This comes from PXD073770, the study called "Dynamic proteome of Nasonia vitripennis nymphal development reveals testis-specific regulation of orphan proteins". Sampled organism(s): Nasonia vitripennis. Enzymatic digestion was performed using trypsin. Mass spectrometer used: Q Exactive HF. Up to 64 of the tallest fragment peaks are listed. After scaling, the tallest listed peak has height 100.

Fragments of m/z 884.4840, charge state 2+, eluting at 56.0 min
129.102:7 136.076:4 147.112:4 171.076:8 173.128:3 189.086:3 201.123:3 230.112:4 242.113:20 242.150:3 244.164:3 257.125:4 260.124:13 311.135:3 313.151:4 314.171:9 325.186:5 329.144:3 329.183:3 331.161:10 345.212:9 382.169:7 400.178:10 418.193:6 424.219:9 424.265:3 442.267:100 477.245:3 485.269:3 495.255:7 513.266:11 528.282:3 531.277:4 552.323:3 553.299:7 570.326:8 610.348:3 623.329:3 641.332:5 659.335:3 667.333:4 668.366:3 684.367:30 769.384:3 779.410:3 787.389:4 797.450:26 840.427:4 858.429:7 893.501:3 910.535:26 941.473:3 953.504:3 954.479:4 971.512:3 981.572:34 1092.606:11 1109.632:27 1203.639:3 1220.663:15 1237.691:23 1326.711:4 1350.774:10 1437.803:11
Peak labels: [(147.112, "y1"), (345.212, "y3"), (442.267, "y4"), (570.326, "y5"), (684.367, "y6"), (797.450, "y7"), (910.535, "y8"), (981.572, "y9"), (1109.632, "y10"), (1237.691, "y11"), (1350.774, "y12"), (1437.803, "y13"), (189.086, "b2"), (260.124, "b3"), (331.161, "b4"), (418.193, "b5"), (531.277, "b6"), (659.335, "b7"), (787.389, "b8"), (858.429, "b9"), (971.512, "b10"), (1326.711, "b13"), (129.102, "y1-H2O"), (553.299, "y5-NH3"), (667.333, "y6-NH3"), (893.501, "y8-NH3"), (1092.606, "y10-NH3"), (1220.663, "y11-NH3"), (610.348, "y11-H2O²⁺"), (171.076, "b2-H2O"), (242.113, "b3-H2O"), (313.151, "b4-H2O"), (400.178, "b5-H2O"), (513.266, "b6-H2O"), (769.384, "b8-H2O"), (840.427, "b9-H2O"), (953.504, "b10-H2O"), (954.479, "b10-NH3"), (173.128, "internal-SL-CO"), (201.123, "internal-SL"), (230.112, "internal-AAS"), (242.150, "internal-LQ"), (257.125, "internal-QQ"), (329.183, "internal-SLQ"), (424.219, "internal-QPPT")]
Putative peptide: STAASLQQALINQPPTK (0.99)
Modified residues: none | Chemical formula: C76H130N22O26 | Calculated mass: 1766.9527 Da | Precursor mass error: +0.4 ppm | Intensity explained: 87% | Bonds covered: 14 of 16 | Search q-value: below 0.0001 | Protein match: Mitochondrial-processing peptidase subunit beta (100115333, A0A7M6UG10) | Taxon: Nasonia vitripennis | Order not shown by the fragments: S1-T2, P15-T16